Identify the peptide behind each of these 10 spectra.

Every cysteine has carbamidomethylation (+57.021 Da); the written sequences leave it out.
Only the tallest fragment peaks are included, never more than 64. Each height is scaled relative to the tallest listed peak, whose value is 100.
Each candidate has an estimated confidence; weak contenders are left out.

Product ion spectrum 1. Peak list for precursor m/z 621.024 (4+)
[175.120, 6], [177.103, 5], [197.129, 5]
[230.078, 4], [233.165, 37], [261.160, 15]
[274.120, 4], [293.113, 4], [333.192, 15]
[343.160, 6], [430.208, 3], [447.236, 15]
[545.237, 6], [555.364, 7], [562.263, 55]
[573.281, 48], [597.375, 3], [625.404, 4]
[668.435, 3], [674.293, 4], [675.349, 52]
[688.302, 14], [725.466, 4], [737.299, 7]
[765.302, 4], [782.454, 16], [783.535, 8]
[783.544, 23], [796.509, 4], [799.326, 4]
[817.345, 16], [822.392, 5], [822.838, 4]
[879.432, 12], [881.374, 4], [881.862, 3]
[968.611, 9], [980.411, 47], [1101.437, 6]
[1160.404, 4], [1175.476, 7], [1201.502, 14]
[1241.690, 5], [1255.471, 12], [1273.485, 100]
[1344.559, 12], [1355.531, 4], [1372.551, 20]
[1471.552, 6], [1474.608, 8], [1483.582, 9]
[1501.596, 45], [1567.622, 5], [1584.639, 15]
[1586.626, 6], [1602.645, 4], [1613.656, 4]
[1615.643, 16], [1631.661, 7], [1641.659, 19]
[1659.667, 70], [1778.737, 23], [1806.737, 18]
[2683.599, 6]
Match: LCNSQAFIEGDVETGFIDNWK, carrying a potassium ion in place of a proton (+37.956 Da) at an undetermined site (probable, 90%)
Fragment annotation:
- 1273.485: b11+
- 1659.667: b15+
- 562.263: y4+
- 675.349: y5+
- 1501.596: b13+
- 233.165: int(FI-CO)
- 1778.737: a16+
- 1372.551: b12+
- 1641.659: b15-H2O+
- 1806.737: b16+
- 261.160: int(FI)
- 447.236: y3+
- 1584.639: b14-H2O+
- 333.192: y2+
- 1344.559: a12+
- 1255.471: b11-H2O+
- 879.432: y7+
- 1483.582: b13-H2O+
- 1631.661: a15+
- 1175.476: y20-H2O++
- 545.237: y4-NH3+
- 1101.437: b9+
- 343.160: int(IDN)
- 1355.531: b12-NH3+
- 1602.645: b14+
- 674.293: b6+
- 230.078: int(DN)
- 274.120: b2+
- 430.208: y3-NH3+

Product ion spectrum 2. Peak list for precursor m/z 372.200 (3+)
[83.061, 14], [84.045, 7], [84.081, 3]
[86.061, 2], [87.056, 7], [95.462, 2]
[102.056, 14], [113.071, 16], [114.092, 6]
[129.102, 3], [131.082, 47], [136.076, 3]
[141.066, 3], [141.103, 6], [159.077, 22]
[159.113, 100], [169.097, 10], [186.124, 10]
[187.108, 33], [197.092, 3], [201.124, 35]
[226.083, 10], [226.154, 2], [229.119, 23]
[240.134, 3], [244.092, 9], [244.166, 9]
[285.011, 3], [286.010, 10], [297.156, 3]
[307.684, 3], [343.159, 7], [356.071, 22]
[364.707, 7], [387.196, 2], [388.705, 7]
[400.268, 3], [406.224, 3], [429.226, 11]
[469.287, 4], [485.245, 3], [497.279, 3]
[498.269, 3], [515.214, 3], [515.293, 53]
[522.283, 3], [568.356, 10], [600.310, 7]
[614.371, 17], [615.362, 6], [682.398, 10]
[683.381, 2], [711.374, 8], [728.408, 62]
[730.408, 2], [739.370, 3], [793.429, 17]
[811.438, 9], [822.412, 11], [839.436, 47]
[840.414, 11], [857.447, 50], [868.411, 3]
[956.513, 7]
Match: ASVENVS[Formyl]RPK (probable, 90%)
Theoretical neutral mass: 1113.5778 Da
Share of listed intensity explained: 76%
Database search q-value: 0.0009
Fragment annotation:
- 159.113: int(SV-CO)
- 728.408: y6+
- 515.293: y4+
- 857.447: y7+
- 131.082: a2+
- 839.436: y7-H2O+
- 201.124: int(VE-CO)
- 187.108: int(SV)
- 229.119: int(VE)
- 159.077: b2+
- 614.371: y5+
- 102.056: imm E
- 840.414: y7-NH3+
- 429.226: y7++
- 169.097: int(SV-H2O)
- 226.083: int(EN-H2O)
- 244.092: int(EN)
- 244.166: y2+
- 711.374: y6-NH3+
- 956.513: y8+
- 87.056: imm N
- 364.707: y6++
- 84.045: imm E-H2O
- 600.310: b6+
- 497.279: y4-H2O+
- 485.245: int(NVS[Formyl]R)
- 522.283: y9++
- 84.081: imm K-NH3
- 240.134: b3-H2O+
- 129.102: y1-H2O+
- 498.269: y4-NH3+
- 400.268: y3+
- 141.066: b2-H2O+
- 307.684: y5++
- 226.154: y2-H2O+

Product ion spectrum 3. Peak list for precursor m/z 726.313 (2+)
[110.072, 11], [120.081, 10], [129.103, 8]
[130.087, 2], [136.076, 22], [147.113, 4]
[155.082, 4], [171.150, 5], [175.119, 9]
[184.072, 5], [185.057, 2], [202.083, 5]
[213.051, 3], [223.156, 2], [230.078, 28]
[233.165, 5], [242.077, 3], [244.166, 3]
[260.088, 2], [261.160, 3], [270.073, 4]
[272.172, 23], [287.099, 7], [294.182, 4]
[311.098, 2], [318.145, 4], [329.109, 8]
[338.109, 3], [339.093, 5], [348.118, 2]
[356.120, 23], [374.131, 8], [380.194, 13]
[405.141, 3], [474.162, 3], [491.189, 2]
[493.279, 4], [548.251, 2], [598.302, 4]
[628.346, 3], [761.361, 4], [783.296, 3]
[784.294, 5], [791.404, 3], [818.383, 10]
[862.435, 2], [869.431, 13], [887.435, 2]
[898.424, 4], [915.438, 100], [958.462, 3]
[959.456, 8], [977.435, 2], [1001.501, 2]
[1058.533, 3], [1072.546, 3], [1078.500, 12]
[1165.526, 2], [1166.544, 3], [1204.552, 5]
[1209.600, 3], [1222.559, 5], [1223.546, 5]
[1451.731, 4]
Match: NDGSYPGYFT[Formyl]FR (probable, 85%)
Theoretical neutral mass: 1450.6153 Da
Share of listed intensity explained: 58%
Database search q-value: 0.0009
Fragment annotation:
- 915.438: y7+
- 230.078: b2+
- 356.120: b4-H2O+
- 136.076: imm Y
- 1078.500: y8+
- 818.383: y6+
- 120.081: imm F
- 175.119: y1+
- 374.131: b4+
- 287.099: b3+
- 202.083: a2+
- 1222.559: y10+
- 1204.552: y10-H2O+
- 761.361: y5+
- 270.073: b3-NH3+
- 598.302: y4+
- 318.145: int(YPG)
- 155.082: int(PG)
- 242.077: int(DGS-H2O)
- 213.051: b2-NH3+
- 1165.526: y9+
- 260.088: int(DGS)

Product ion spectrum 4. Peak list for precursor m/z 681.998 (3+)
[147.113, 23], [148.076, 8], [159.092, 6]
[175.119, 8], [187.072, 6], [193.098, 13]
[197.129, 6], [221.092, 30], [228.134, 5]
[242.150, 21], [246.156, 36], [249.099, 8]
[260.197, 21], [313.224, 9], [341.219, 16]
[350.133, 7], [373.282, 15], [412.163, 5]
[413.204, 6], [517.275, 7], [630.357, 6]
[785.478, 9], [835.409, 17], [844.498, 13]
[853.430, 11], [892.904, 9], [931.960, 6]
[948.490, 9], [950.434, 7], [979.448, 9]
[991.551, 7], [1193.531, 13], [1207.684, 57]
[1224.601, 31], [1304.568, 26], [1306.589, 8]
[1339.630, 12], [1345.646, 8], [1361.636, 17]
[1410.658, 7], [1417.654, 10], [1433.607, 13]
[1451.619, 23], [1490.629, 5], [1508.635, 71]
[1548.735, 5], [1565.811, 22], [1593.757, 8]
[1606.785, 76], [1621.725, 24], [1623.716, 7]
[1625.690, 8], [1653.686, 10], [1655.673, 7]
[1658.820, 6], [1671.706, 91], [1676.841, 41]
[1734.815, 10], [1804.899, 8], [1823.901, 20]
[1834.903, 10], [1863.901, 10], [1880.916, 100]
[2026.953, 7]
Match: YGET[Formyl]GWDHREPSLDIIK (probable, 85%)
Theoretical neutral mass: 2042.9698 Da
Share of listed intensity explained: 44%
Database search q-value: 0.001
Fragment annotation:
- 1880.916: y16+
- 1671.706: b14+
- 1207.684: y10+
- 1676.841: y14-H2O+
- 221.092: b2+
- 147.113: y1+
- 1565.811: y13+
- 260.197: y2+
- 1823.901: y15+
- 373.282: y3+
- 193.098: a2+
- 1653.686: b14-H2O+
- 1863.901: y16-NH3+
- 892.904: b15++
- 785.478: y7+
- 350.133: b3+
- 931.960: y16-H2O++
- 159.092: imm W
- 187.072: int(GE)
- 413.204: int(PSLD)

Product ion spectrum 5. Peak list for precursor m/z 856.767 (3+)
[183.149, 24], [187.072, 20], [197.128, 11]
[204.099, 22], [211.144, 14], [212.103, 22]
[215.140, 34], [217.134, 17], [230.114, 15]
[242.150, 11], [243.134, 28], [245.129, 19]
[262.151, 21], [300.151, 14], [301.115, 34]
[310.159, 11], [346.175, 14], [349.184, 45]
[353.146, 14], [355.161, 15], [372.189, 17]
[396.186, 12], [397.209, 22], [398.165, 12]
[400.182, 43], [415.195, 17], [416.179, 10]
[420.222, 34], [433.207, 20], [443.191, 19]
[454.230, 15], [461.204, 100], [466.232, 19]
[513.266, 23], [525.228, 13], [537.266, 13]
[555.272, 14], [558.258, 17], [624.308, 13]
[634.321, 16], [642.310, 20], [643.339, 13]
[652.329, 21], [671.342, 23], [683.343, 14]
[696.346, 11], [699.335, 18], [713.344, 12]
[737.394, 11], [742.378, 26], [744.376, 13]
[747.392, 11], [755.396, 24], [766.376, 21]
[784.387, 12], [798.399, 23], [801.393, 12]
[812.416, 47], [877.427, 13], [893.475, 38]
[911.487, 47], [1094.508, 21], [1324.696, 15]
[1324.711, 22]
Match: GGADVIELGVPFTDPIADGPTIQTAN (probable, 90%)
Theoretical neutral mass: 2567.2755 Da
Share of listed intensity explained: 45%
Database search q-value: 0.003
Fragment annotation:
- 461.204: int(PFTD)
- 911.487: b10+
- 812.416: b9+
- 400.182: b5+
- 893.475: b10-H2O+
- 301.115: b4+
- 755.396: b8+
- 671.342: int(PFTDPI)
- 513.266: b6+
- 397.209: int(DPIA)
- 204.099: y2+
- 187.072: y2-NH3+
- 433.207: y4+
- 642.310: b7+
- 372.189: a5+
- 415.195: y4-H2O+
- 558.258: int(PFTDP)
- 454.230: int(PIADG)
- 346.175: int(PFT)
- 624.308: b7-H2O+
- 784.387: y8-NH3+
- 737.394: b8-H2O+
- 416.179: y4-NH3+

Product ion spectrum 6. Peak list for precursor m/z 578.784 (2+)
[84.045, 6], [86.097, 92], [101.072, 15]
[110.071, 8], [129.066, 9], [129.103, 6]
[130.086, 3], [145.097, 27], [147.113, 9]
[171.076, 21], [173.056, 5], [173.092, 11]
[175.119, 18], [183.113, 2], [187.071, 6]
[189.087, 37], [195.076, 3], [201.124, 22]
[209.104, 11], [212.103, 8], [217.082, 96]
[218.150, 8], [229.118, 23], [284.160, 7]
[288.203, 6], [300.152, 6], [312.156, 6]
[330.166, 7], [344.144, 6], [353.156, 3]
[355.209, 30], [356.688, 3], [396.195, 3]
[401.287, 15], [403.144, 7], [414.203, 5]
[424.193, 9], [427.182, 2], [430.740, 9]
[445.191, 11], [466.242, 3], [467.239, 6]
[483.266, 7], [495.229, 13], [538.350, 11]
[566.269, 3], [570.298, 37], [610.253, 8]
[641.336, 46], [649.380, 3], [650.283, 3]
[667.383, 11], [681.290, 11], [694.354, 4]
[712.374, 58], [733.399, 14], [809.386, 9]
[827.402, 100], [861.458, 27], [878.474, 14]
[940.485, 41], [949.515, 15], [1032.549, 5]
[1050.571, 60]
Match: TDIDAASQHAK (confident, 99%)
Theoretical neutral mass: 1155.5520 Da
Share of listed intensity explained: 66%
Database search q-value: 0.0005
Fragment annotation:
- 827.402: y8+
- 217.082: b2+
- 86.097: imm L/I
- 712.374: y7+
- 641.336: y6+
- 940.485: y9+
- 189.087: a2+
- 570.298: y5+
- 355.209: y3+
- 229.118: int(DI)
- 201.124: y2-NH3+
- 101.072: imm Q
- 445.191: b4+
- 209.104: int(HA)
- 424.193: int(ASQH)
- 809.386: y8-H2O+
- 147.113: y1+
- 218.150: y2+
- 110.071: imm H
- 330.166: b3+
- 483.266: y4+
- 344.144: int(DID)
- 187.071: int(DA)
- 84.045: imm Q-NH3
- 129.103: y1-H2O+
- 312.156: b3-H2O+
- 414.203: y8++
- 356.688: y7++
- 353.156: int(SQH)
- 466.242: y4-NH3+
- 130.086: y1-NH3+
- 427.182: b4-H2O+

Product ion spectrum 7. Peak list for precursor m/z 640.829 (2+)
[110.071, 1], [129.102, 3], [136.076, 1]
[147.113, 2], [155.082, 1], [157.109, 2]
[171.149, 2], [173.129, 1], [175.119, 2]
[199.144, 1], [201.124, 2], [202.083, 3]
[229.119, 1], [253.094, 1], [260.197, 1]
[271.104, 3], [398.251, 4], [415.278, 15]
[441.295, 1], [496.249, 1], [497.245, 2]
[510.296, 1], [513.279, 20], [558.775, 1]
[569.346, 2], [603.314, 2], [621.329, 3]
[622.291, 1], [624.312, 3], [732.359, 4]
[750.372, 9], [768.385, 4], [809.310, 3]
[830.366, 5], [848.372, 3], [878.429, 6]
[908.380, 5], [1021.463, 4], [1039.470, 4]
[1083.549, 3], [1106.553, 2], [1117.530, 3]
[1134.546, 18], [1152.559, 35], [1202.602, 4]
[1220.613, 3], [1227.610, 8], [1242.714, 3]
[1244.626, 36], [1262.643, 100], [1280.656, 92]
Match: RLQDEEVILK with a calcium ion in place of two protons (+37.947 Da) (unlocalised) (probable, 90%)
Fragment annotation:
- 1280.656: prec+
- 513.279: b4+
- 1134.546: b9+
- 750.372: y6-H2O+
- 908.380: b7+
- 1021.463: b8+
- 768.385: y6+
- 398.251: b3+
- 129.102: y1-H2O+
- 1117.530: b9-NH3+
- 809.310: b6+
- 1106.553: a9+
- 147.113: y1+
- 496.249: b4-NH3+
- 260.197: y2+
- 558.775: b9-H2O++

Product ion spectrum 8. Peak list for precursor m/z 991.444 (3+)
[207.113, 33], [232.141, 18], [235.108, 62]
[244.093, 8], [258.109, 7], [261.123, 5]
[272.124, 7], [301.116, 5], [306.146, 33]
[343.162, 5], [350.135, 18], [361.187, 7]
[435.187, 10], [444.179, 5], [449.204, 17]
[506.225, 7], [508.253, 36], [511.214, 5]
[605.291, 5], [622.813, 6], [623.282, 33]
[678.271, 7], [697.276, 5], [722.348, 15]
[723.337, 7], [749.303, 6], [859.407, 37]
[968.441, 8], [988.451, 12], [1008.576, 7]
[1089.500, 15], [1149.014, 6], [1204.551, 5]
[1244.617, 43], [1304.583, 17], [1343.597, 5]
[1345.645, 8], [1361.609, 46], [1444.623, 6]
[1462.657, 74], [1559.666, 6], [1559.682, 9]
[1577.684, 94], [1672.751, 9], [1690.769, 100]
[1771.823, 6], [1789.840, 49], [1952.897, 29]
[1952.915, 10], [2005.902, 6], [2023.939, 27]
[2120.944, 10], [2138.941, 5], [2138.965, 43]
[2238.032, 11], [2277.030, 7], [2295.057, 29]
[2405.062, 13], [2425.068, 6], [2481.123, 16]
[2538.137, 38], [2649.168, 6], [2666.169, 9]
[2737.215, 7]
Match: YAAEGGEGVDAYVIDTGTNTEHVDFEGR (confident, 99%)
Theoretical neutral mass: 2971.3108 Da
Share of listed intensity explained: 84%
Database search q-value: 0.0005
Fragment annotation:
- 1690.769: y15+
- 1577.684: y14+
- 1462.657: y13+
- 235.108: b2+
- 1789.840: y16+
- 1361.609: y12+
- 2138.965: y19+
- 2538.137: y24+
- 859.407: y7+
- 508.253: y4+
- 306.146: b3+
- 207.113: a2+
- 623.282: y5+
- 1952.897: y17+
- 2295.057: y21+
- 2023.939: y18+
- 350.135: int(DAY)
- 232.141: y2+
- 449.204: int(VDAY)
- 1304.583: y11+
- 2481.123: y23+
- 722.348: y6+
- 1089.500: y9+
- 988.451: y8+
- 2238.032: y20+
- 2120.944: y19-H2O+
- 435.187: b4+
- 1672.751: y15-H2O+
- 968.441: y17-NH3++
- 244.093: int(EGG)
- 2277.030: y21-H2O+
- 272.124: int(AAE)
- 258.109: int(AEG)
- 361.187: y3+
- 678.271: b7+
- 1559.666: y14-H2O+
- 2649.168: y25-H2O+
- 1771.823: y16-H2O+
- 343.162: int(GEGV)
- 1343.597: y12-H2O+
- 301.116: int(GGEG)

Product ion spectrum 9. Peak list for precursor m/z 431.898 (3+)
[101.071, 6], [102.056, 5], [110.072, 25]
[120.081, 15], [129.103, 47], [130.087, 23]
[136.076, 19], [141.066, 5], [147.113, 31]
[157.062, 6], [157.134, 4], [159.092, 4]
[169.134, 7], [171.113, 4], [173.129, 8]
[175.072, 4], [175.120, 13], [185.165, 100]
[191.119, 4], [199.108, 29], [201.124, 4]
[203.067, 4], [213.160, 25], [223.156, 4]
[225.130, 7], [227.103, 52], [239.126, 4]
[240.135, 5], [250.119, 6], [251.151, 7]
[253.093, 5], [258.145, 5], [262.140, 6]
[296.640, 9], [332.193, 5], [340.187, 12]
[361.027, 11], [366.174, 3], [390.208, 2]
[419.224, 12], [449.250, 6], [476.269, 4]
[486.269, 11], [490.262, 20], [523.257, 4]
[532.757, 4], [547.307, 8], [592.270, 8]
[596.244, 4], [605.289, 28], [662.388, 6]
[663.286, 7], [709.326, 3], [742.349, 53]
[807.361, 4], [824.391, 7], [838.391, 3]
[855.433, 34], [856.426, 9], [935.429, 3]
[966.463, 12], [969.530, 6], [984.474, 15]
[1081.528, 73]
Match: IVPELHDASGQK (confident, 99%)
Theoretical neutral mass: 1292.6725 Da
Share of listed intensity explained: 73%
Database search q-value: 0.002
Fragment annotation:
- 185.165: a2+
- 1081.528: y10+
- 742.349: y7+
- 227.103: int(PE)
- 129.103: y1-H2O+
- 855.433: y8+
- 147.113: y1+
- 199.108: int(PE-CO)
- 605.289: y6+
- 213.160: b2+
- 110.072: imm H
- 130.087: y1-NH3+
- 490.262: y5+
- 984.474: y9+
- 419.224: y4+
- 966.463: y9-H2O+
- 340.187: int(PEL)
- 592.270: int(PELHD)
- 251.151: int(LH)
- 101.071: imm Q
- 258.145: y2-NH3+
- 102.056: imm E
- 253.093: int(HD)
- 332.193: y3+
- 223.156: int(LH-CO)
- 532.757: y10-NH3++

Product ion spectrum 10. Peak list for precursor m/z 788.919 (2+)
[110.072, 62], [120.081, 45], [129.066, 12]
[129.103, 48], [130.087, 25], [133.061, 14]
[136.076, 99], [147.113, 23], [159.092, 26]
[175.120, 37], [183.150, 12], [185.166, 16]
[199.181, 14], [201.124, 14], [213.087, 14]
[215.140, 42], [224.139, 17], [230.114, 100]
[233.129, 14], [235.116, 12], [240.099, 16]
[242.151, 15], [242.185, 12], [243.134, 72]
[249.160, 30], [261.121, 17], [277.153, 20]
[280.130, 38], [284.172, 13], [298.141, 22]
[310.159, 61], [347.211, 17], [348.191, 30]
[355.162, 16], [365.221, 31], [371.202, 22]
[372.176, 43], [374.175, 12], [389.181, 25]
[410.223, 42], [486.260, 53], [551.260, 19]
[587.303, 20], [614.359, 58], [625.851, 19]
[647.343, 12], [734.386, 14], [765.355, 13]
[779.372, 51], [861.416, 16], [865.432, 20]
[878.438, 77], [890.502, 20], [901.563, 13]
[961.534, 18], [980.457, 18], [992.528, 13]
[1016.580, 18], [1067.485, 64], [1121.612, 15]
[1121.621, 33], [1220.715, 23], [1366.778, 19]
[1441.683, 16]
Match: IEEMLAYLKPEQL (confident, 99%)
Theoretical neutral mass: 1575.8218 Da
Share of listed intensity explained: 26%
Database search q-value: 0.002
Fragment annotation:
- 136.076: imm Y
- 243.134: b2+
- 614.359: y5+
- 486.260: y4+
- 372.176: b3+
- 215.140: a2+
- 348.191: int(LAY)
- 890.502: y7+
- 961.534: y8+
- 355.162: int(PEQ)
- 242.151: y2-H2O+
- 374.175: int(EML)

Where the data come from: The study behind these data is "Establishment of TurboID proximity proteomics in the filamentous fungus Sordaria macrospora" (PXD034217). Species of origin: Sordaria macrospora. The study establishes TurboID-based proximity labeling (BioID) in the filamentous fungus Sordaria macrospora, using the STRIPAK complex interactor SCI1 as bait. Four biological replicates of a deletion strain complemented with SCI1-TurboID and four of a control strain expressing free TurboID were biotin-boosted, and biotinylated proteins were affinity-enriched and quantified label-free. Digestion of the proteins employed trypsin. Instrument: Q Exactive HF. The software merged each recognised isotope cluster into one peak at charge 1.